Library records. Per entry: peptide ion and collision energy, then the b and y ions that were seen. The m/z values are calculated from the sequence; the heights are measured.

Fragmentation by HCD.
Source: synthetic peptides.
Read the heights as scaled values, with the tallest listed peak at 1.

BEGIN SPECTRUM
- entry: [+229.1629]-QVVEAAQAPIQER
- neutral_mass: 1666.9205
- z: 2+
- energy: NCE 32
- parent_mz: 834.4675
m/z	intensidad	asignación
175.12	0.40	y1
304.16	0.05	y2
358.23	1.00	b1
432.22	0.06	y3
457.30	0.73	b2
545.30	0.01	y4
556.37	0.42	b3
642.36	0.30	y5
685.41	0.46	b4
713.39	0.21	y6
756.45	0.32	b5
827.48	0.26	b6
841.45	0.14	y7
912.49	0.24	y8
955.54	0.32	b7
983.53	0.38	y9
1026.58	0.39	b8
1112.57	0.36	y10
1123.63	0.01	b9
1211.64	0.44	y11
1236.71	0.04	b10
1310.71	0.39	y12
1364.77	0.02	b11
1493.82	0.06	b12
END SPECTRUM

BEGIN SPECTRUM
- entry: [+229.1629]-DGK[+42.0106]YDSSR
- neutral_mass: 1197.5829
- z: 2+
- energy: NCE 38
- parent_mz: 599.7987
m/z	intensidad	asignación
175.12	0.34	y1
262.15	0.06	y2
314.14	0.03	y5++
345.20	0.24	b1
349.18	1.00	y3
402.22	0.04	b2
464.21	0.04	y4
572.32	0.33	b3
627.27	0.04	y5
735.39	0.14	b4
797.38	0.03	y6
850.41	0.58	b5
854.40	0.33	y7
937.45	0.07	b6
1024.48	0.08	b7
END SPECTRUM

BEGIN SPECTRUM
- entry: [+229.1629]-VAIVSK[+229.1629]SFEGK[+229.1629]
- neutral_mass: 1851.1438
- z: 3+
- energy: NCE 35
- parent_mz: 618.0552
m/z	intensidad	asignación
329.24	0.76	b1
376.28	0.11	y1
400.28	0.53	b2
433.30	0.51	y2
513.36	0.44	b3
528.86	0.28	b6++
562.34	0.25	y3
572.38	0.20	b7++
577.35	0.11	y6++
620.87	0.49	y7++
645.91	0.16	b8++
670.40	0.45	y8++
699.46	0.06	b5
709.41	0.19	y4
710.43	0.36	b9++
726.94	0.34	y9++
738.94	0.06	b10++
762.46	1.00	y10++
796.44	0.28	y5
1240.73	0.04	y7
1339.80	0.02	y8
END SPECTRUM

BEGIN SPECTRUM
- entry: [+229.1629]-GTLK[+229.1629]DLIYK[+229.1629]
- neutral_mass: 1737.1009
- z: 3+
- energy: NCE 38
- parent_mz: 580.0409
m/z	intensidad	asignación
287.19	0.05	b1
376.28	0.23	y1
388.24	0.06	b2
429.79	0.08	b4++
487.31	1.00	b5++
501.32	0.04	b3
539.34	0.36	y2
543.85	0.31	b6++
600.39	0.28	b7++
619.40	0.05	y6++
652.42	0.14	y3
675.94	0.05	y7++
681.92	0.09	b8++
726.47	0.04	y8++
765.51	0.25	y4
880.53	0.06	y5
973.61	0.03	b5
1086.69	0.02	b6
1199.78	0.03	b7
END SPECTRUM

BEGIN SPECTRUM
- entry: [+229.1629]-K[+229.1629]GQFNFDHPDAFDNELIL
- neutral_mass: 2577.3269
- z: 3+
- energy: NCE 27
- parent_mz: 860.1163
m/z	intensidad	asignación
245.19	0.46	y2
648.36	0.46	b7++
716.38	0.08	y6
716.89	1.00	b8++
822.93	0.31	b10++
858.45	0.15	b11++
931.98	0.08	b12++
989.50	0.23	b13++
1046.52	0.15	b14++
1111.04	0.85	b15++
1167.58	0.77	b16++
1295.71	0.08	b7
END SPECTRUM

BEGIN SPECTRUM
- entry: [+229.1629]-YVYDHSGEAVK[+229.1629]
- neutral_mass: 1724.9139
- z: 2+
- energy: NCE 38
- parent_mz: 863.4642
m/z	intensidad	asignación
376.28	0.73	y1
393.23	0.76	b1
475.34	0.22	y2
492.30	0.51	b2
546.38	0.34	y3
590.78	0.09	b8++
655.37	0.14	b3
732.45	0.27	y5
770.39	1.00	b4
819.48	0.48	y6
907.45	0.18	b5
956.54	0.61	y7
1071.56	0.11	y8
1180.55	0.10	b8
1234.63	0.15	y9
1333.69	0.08	y10
END SPECTRUM

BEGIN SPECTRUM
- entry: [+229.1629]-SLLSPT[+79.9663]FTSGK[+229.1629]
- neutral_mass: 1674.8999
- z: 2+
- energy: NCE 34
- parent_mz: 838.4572
m/z	intensidad	asignación
317.20	0.42	b1
376.28	0.58	y1
430.29	0.71	b2
433.30	0.22	y2
520.33	0.27	y3
543.37	0.82	b3
621.38	0.26	y4
630.40	1.00	b4
727.46	0.05	b5
768.45	0.44	y5
1046.51	0.05	y7
1133.54	0.05	y8
END SPECTRUM

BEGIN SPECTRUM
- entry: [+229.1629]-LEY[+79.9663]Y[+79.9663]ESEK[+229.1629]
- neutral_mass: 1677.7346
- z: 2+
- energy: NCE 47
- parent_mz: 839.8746
m/z	intensidad	asignación
343.25	0.93	b1
376.28	0.84	y1
472.30	1.00	b2
505.32	0.19	y2
592.35	0.35	y3
715.33	0.26	b3
721.39	0.09	y4
958.36	0.04	b4
964.42	0.03	y5
END SPECTRUM

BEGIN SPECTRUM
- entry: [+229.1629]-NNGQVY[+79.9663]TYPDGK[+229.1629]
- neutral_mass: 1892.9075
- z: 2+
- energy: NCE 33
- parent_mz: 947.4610
m/z	intensidad	asignación
344.21	0.14	b1
376.28	0.12	y1
433.30	1.00	y2
458.26	0.14	b2
515.28	0.07	b3
548.32	0.03	y3
643.34	0.19	b4
645.38	0.42	y4
742.40	0.15	b5
808.44	0.10	y5
909.49	0.09	y6
985.43	0.08	b6
1086.48	0.06	b7
1152.52	0.10	y7
1249.55	0.11	b8
1251.59	0.05	y8
1436.67	0.05	y10
1461.62	0.21	b10
1550.71	0.03	y11
END SPECTRUM

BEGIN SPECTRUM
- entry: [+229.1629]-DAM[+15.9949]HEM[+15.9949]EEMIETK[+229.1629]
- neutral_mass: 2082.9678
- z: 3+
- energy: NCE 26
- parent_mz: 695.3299
m/z	intensidad	asignación
345.20	0.03	b1
350.67	0.07	b4++
376.28	0.19	y1
415.19	0.24	b5++
416.23	0.02	b2
477.32	0.43	y2
488.71	0.21	b6++
553.23	0.27	b7++
563.27	0.06	b3
606.37	0.86	y3
617.75	1.00	b8++
683.27	0.72	b9++
692.83	0.01	y9++
700.33	0.10	b4
719.45	0.56	y4
739.81	0.25	b10++
761.36	0.02	y10++
804.33	0.17	b11++
829.37	0.07	b5
850.49	0.34	y5
854.86	0.04	b12++
870.40	0.02	y12++
979.53	0.14	y6
1108.58	0.10	y7
1234.49	0.01	b8
1255.61	0.05	y8
1365.53	0.01	b9
END SPECTRUM

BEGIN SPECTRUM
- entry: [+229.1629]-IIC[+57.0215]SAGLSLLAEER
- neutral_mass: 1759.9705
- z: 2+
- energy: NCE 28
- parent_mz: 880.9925
m/z	intensidad	asignación
175.12	0.42	y1
304.16	0.56	y2
343.25	1.00	b1
456.34	0.50	b2
616.37	0.21	b3
703.40	0.13	b4
730.41	0.11	y6
774.44	0.19	b5
817.44	0.14	y7
944.54	0.13	b7
1031.58	0.13	b8
1144.66	0.12	b9
1145.62	0.31	y11
1257.74	0.14	b10
1305.65	0.40	y12
1328.78	0.14	b11
1418.73	0.74	y13
1457.82	0.21	b12
END SPECTRUM

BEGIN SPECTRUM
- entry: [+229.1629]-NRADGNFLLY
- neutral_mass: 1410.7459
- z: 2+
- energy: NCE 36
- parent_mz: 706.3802
m/z	intensidad	asignación
182.08	0.13	y1
295.17	0.12	y2
372.20	0.02	b5++
429.22	0.36	b6++
500.31	0.03	b2
502.76	1.00	b7++
555.32	0.01	y4
559.30	0.82	b8++
615.84	0.20	b9++
669.36	0.07	y5
686.38	0.17	b4
726.38	0.04	y6
841.41	0.10	y7
857.44	0.30	b6
1004.51	0.43	b7
1117.60	0.23	b8
1230.68	0.02	b9
END SPECTRUM